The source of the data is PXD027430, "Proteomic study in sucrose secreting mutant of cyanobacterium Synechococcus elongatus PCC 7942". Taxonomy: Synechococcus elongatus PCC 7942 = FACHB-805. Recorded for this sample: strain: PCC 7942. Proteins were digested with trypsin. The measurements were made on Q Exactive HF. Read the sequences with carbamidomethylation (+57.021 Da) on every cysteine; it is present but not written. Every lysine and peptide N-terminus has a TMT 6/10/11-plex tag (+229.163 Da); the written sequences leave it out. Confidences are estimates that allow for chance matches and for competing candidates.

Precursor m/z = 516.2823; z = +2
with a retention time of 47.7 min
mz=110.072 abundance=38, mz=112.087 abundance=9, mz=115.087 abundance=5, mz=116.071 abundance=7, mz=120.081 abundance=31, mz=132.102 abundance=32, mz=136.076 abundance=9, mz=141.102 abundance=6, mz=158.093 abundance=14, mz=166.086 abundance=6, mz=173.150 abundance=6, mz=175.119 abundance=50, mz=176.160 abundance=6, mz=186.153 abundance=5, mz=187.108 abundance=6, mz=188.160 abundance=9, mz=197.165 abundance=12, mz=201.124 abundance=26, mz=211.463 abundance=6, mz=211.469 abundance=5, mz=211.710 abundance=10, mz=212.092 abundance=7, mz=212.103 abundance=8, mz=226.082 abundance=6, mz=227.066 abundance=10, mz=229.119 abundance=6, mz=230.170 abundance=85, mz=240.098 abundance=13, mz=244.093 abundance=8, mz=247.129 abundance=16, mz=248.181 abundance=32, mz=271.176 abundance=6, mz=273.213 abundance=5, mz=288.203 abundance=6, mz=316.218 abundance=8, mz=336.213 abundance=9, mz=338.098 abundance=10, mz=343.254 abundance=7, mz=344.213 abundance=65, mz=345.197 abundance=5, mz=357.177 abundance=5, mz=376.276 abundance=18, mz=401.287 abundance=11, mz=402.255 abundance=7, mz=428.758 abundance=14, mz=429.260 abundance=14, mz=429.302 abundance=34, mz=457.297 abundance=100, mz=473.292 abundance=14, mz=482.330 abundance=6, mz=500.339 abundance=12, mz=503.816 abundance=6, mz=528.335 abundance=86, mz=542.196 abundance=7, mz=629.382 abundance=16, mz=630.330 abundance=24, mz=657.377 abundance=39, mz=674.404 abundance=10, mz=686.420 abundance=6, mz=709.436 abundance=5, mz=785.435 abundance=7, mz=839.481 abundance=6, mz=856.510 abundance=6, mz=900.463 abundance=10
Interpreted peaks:
m/z 132.102: y1+
m/z 229.119: y2-H2O+
m/z 230.170: cleaved tag
m/z 247.129: y2+
m/z 316.218: a1+
m/z 344.213: b1+
m/z 357.177: y3-H2O+
m/z 429.302: a2+
m/z 457.297: b2+
m/z 500.339: a3+
m/z 528.335: b3+
m/z 629.382: a4+
m/z 657.377: b4+
m/z 785.435: b5+
m/z 900.463: b6+
First choice: NLAEQDI
Posterior probability: 99%
Modified residues: only the fixed ones | Chemical formula: C41[13C]4H75N10[15N]O16 | Bonds covered: 6 of 6 | Measured neutral mass: 1030.550 Da